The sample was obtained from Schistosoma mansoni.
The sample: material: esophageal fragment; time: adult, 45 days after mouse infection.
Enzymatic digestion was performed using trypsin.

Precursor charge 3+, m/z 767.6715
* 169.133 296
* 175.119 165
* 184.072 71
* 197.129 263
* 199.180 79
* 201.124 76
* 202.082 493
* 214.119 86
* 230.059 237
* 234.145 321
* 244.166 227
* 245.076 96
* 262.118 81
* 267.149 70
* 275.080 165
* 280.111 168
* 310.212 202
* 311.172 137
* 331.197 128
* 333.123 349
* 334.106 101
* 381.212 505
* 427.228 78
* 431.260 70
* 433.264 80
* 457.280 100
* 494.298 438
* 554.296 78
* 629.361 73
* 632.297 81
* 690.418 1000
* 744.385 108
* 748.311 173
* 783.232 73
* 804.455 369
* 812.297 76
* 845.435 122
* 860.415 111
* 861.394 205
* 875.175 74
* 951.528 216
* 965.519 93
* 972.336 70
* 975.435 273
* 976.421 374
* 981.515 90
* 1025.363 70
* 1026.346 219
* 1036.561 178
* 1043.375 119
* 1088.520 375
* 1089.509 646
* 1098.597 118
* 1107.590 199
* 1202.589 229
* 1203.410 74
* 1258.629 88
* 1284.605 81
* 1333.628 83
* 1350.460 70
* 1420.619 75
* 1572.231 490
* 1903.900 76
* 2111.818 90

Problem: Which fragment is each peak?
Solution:
  234.145 y2 +SK
  381.212 y3 +F
  494.298 y4 +L
  690.418 y6 +PV
  804.455 y7 +N
  951.528 y8 +F
  1098.597 y9 +F
  1258.629 y10 +C[+57.0215]
  275.080 b2 +C[+57.0215]N
  972.336 b8
  1043.375 b9 +A
  1203.410 b10 +C[+57.0215]
  1350.460 b11 +F
  783.232 b6-NH3
  1025.363 b9-H2O
  1026.346 b9-NH3
  310.212 int. PVL
  311.172 int. NPV
  333.123 int. TAC[+57.0215]
  457.280 int. PVLF

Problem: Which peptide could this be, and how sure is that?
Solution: C[+57.0215]NC[+57.0215]NNHATAC[+57.0215]FFNPVLFSK
Confidence: 0.99
Probably mixed in: ILQGIDLEDESDETDGGIASPK (3+), giving y2 244.166, y3 331.197, y7 629.361, y8 744.385, y9 845.435, y11 1089.509